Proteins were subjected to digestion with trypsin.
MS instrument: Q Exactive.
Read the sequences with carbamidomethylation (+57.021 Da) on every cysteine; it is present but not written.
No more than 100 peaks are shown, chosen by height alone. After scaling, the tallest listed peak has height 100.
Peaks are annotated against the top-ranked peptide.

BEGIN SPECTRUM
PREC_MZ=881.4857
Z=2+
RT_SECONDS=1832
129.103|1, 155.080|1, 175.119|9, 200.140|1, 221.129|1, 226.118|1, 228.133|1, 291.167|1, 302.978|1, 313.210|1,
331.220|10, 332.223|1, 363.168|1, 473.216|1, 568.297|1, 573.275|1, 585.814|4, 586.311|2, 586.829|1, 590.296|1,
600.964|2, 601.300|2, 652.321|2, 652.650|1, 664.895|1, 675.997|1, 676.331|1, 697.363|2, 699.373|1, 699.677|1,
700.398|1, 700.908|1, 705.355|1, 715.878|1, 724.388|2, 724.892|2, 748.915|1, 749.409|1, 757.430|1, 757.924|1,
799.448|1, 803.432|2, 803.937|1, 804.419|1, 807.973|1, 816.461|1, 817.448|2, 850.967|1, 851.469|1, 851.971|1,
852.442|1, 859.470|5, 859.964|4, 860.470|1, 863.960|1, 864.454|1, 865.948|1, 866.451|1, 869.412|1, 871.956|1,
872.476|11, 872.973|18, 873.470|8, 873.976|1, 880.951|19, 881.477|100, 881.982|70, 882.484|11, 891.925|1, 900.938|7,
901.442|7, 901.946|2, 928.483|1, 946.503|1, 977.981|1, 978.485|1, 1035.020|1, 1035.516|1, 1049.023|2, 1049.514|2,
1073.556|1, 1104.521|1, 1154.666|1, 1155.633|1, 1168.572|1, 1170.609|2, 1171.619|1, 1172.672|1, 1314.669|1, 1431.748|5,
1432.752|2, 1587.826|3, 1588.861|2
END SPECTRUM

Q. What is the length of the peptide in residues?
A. Its length is 16 residues.

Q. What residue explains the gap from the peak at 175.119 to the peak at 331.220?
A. Between the peaks lies a gap of 156.101, matching arginine (R), for which the residue mass is 156.101.

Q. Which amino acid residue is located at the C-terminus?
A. Arginine, written R.

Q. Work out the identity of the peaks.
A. 175.119 [y1+], 331.220 [y2+], 816.461 [y7+], 1172.672 [y10+], 664.895 [y12++], 700.398 [y13++], 757.430 [y14++], 363.168 [b3+], 590.296 [b6+], 817.448 [b8+], 946.503 [b9+], 1431.748 [b14+], 1587.826 [b15+], 313.210 [y2-H2O+], 1154.666 [y10-H2O+], 1155.633 [y10-NH3+], 748.915 [y14-NH3++], 473.216 [b5-H2O+], 573.275 [b6-NH3+], 799.448 [b8-H2O+], 928.483 [b9-H2O+], 221.129 [a2+], 872.476 [parent-H2O++], 872.973 [parent-NH3++], 228.133 [internal AGV], 332.223 [y2+ isotope], 757.924 [y14++ isotope], 873.470 [parent-NH3++ isotope], 873.976 [parent-NH3++ 2nd isotope], 1432.752 [b14+ isotope]

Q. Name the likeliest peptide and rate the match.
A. TFNAGVKVEVATVDRR (high)

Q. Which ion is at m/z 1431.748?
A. The signal at m/z 1431.748 is annotated b14+: the first 14 residues (TFNAGVKVEVATVD), charge 1+.

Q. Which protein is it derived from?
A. Elongation factor P (efp, Q0RF73), residues 43 to 58.

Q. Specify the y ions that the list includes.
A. y1, y2, y7, y10, y12, y13 and y14.

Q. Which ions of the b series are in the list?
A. b3, b6, b8, b9, b14 and b15.